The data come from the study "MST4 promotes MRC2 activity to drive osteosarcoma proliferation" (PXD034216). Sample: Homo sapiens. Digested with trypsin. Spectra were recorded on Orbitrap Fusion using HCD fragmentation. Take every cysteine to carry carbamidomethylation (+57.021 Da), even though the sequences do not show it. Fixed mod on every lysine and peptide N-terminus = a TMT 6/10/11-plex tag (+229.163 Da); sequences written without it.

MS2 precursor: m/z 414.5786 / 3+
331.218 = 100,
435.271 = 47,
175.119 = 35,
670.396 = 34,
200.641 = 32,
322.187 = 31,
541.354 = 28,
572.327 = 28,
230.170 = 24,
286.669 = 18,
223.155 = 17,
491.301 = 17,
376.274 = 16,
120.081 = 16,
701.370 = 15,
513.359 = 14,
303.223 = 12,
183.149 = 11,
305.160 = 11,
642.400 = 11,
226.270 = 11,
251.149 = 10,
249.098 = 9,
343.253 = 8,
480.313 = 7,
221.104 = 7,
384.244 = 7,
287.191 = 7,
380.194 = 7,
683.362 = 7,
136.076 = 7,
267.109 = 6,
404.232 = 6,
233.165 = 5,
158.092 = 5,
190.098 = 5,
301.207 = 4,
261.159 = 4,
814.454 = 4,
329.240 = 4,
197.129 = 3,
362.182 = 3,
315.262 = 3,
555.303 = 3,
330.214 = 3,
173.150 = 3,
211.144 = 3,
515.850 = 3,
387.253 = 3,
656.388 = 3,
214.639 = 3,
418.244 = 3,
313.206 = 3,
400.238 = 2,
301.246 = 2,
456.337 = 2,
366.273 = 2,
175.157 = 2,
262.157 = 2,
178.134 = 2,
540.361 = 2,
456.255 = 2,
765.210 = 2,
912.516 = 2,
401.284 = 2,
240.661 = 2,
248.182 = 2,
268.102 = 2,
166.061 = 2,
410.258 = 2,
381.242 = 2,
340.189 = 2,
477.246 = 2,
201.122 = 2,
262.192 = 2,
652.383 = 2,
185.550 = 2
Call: TPLEHIFR (prob. 99%)
Precursor error: +0.7 ppm | Bonds covered: 7 of 7 | Taxon: Homo sapiens | Measured neutral mass: 1240.714 Da | Order taken from the database: none
Assignments:
mz,ion
120.081,immonium F
158.092,y1-NH3+
175.119,y1+
183.149,int PL-CO
211.144,int PL
223.155,int HI-CO
230.170,whole tag
233.165,int IF-CO
249.098,int EH-H2O
251.149,int HI
261.159,int IF
267.109,int EH
286.669,y4++
303.223,a1+
305.160,y2-NH3+
322.187,y2+
331.218,b1+
340.189,int PLE
362.182,int LEH-H2O
380.194,int LEH
404.232,b5++
410.258,b2-H2O+
418.244,y3-NH3+
435.271,y3+
456.255,y7++
477.246,int PLEH
513.359,a3+
541.354,b3+
555.303,y4-NH3+
572.327,y4+
642.400,a4+
652.383,b4-H2O+
670.396,b4+
683.362,y5-H2O+
701.370,y5+
814.454,y6+